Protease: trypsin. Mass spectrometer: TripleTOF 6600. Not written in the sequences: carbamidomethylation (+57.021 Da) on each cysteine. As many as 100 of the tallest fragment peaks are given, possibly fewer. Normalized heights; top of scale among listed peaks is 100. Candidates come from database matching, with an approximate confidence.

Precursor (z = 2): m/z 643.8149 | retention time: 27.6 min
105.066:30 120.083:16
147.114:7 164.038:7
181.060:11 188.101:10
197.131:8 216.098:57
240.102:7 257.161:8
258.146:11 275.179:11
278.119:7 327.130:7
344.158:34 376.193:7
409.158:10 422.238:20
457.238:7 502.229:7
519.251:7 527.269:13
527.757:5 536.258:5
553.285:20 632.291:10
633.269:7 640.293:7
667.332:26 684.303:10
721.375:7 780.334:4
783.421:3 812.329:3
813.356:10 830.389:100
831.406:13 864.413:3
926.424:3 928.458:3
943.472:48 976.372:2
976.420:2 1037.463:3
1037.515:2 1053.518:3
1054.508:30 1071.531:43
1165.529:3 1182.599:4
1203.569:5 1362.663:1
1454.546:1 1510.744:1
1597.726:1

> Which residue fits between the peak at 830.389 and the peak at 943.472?
Subtraction gives 113.083, which matches the residue mass of leucine or isoleucine (L/I) (113.084).

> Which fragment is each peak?
120.08 = Imm-F | 147.11 = y(1) | 188.10 = a(2) | 216.10 = b(2) | 257.16 = y(2)-18 | 258.15 = y(2)-17 | 327.13 = b(3)-17 | 344.16 = b(3) | 409.16 = internal YNM | 422.24 = y(3) | 457.24 = b(4) | 527.76 = y(8)-17^2 | 553.29 = y(4) | 667.33 = y(5) | 813.36 = y(6)-17 | 830.39 = y(6) | 943.47 = y(7) | 1054.51 = y(8)-17 | 1071.53 = y(8)

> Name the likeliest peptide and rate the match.
SQQIYNMFQK, probability 99%

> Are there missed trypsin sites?
The peptide contains none.